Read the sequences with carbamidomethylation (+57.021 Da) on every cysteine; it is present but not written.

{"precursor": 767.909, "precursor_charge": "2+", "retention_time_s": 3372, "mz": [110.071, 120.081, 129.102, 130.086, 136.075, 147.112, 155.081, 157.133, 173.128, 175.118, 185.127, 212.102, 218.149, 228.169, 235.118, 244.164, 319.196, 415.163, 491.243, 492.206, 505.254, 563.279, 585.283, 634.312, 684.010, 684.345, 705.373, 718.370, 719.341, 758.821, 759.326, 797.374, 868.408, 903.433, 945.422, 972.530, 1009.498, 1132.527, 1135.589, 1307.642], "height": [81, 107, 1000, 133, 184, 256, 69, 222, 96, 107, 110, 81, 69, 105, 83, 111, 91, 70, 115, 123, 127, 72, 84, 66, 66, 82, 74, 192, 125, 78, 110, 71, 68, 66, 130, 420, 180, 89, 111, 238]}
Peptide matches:
1) VKGDYPGLTIGDTAK [99%]
Formula: C68H111N17O23
Calculated mass: 1533.8039 Da
Cleavages seen: 9 of 14
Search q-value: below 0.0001
Source protein: High mobility group box 1b (hmgb1b, A0A671Y0Q5)
Residues: 112-126
Taxon: Sparus aurata
Measured neutral mass: 1533.803 Da
Order not shown by the fragments: G3-D4, P6-L8, T9-I10, G11-D12
Ions assigned:
- 129.102: y1-H2O
- 972.530: y10
- 147.112: y1
- 1307.642: y13
- 718.370: y14^2
- 136.075: imm Y
- 130.086: y1-NH3
- 491.243: y5
- 1135.589: y11
- 228.169: b2
- 319.196: y3
- 705.373: y7
- 563.279: b5
- 218.149: y2

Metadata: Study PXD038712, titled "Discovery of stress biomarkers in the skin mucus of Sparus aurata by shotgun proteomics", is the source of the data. The sample was sourced from Sparus aurata. Sample details: material: skin mucus; treatment: hypoxia. The peptides result from digestion with trypsin. Source instrument: Q Exactive.